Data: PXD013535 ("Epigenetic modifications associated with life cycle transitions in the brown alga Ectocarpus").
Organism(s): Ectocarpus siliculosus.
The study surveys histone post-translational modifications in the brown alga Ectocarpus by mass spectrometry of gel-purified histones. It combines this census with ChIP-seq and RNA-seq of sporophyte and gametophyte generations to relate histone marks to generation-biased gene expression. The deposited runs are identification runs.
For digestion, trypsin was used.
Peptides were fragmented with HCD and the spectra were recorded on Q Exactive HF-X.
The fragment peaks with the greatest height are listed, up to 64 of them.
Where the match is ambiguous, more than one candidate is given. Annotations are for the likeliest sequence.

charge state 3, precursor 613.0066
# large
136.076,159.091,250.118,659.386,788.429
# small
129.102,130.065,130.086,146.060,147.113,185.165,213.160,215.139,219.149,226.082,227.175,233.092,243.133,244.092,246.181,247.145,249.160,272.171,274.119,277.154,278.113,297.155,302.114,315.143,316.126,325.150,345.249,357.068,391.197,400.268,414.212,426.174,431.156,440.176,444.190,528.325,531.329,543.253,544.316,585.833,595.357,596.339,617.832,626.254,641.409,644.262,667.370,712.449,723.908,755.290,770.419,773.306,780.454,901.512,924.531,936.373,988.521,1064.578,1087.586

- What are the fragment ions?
  272.171 y2 +PR; 400.268 y3 +K; 528.325 y4 +Q; 641.409 y5 +L; 712.449 y6 +A; 988.521 y8 +EM[Oxidation]; 1087.586 y9 +V; 617.832 y10^2+ +F; 667.370 y11^2+ +V; 723.908 y12^2+ +L; 780.454 y13^2+ +L; 278.113 b2 +NY; 391.197 b3 +L; 924.531 y8-CH4SO; 585.833 y10-CH4SO^2+; 250.118 a2; 136.076 Imm-Y

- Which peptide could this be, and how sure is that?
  {"NYLLVFVEM[Oxidation]ALQKPR": "99%"}
Further peaks fit a co-eluting peptide: ENVDWEYLEGAWVVK [z=3] - 147.113 y1; 244.092 b2; 246.181 y2; 345.249 y3; 531.329 y4; 644.262 b5; 659.386 y6; 773.306 b6; 788.429 y7; 901.512 y8; 936.373 b7; 1064.578 y9